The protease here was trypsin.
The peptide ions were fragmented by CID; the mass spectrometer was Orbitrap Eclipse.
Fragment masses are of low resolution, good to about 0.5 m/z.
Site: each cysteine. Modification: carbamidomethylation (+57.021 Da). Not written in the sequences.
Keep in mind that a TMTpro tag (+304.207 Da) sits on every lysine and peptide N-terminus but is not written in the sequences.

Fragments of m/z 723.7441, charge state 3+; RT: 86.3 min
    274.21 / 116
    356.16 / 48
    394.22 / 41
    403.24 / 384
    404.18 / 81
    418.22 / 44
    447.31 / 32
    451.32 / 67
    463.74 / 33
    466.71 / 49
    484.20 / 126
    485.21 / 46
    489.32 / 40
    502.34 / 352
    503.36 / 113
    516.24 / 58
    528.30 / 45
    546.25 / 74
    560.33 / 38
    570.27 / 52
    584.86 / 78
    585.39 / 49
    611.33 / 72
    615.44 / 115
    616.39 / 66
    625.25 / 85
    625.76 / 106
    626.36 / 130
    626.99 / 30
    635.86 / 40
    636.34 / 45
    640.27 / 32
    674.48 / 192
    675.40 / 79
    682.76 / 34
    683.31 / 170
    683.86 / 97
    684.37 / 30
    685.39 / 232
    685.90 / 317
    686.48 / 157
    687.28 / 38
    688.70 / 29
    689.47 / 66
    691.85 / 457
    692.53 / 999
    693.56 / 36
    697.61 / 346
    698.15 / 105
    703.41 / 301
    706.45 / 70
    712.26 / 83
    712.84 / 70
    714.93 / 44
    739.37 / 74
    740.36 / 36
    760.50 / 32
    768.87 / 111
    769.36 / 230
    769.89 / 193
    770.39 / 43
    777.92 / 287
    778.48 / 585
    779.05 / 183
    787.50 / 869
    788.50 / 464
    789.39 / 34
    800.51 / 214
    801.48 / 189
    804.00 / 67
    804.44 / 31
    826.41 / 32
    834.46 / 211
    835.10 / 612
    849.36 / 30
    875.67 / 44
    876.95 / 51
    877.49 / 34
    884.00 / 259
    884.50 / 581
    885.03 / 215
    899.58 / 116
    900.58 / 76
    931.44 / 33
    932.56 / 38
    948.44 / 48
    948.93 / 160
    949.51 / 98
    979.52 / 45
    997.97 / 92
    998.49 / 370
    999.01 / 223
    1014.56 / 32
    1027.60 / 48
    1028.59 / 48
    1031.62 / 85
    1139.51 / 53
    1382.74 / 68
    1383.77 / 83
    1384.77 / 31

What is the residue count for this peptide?
It contains 18 residues.

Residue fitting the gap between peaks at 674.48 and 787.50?
The gap comes to 113.02. The residue that fits is leucine or isoleucine (L/I), residue mass 113.08.

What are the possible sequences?
AALGGLPEEQVNALVEVR [99%]

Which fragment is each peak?
ion	m/z
y2	274.21
y3	403.24
y3 M+1	404.18
b2	447.31
y4	502.34
y4 M+1	503.36
b3	560.33
y5	615.44
b10^2	635.86
b5	674.48
b5 M+1	675.40
b11^2	685.39
y6	686.48
y6 M+1	687.28
y12^2	691.85
b13^2	777.92
b6	787.50
b6 M+1	788.50
y7	800.51
b14^2	834.46
b15^2	884.00
y8	899.58
y8 M+1	900.58
b16^2	948.93
b17^2	998.49
y9	1027.60
y12	1382.74

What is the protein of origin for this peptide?
Putative DNA-binding protein (KY5_0379, A0A291Q1L1), residues 139 to 156.

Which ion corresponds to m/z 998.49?
The m/z 998.49 peak is b17^2, meaning the first 17 residues (AALGGLPEEQVNALVEV), charge 2+.

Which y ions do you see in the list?
y2, y3, y4, y5, y6, y7, y8, y9 and y12.

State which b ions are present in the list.
b2, b3, b5, b6, b10, b11, b13, b14, b15, b16 and b17.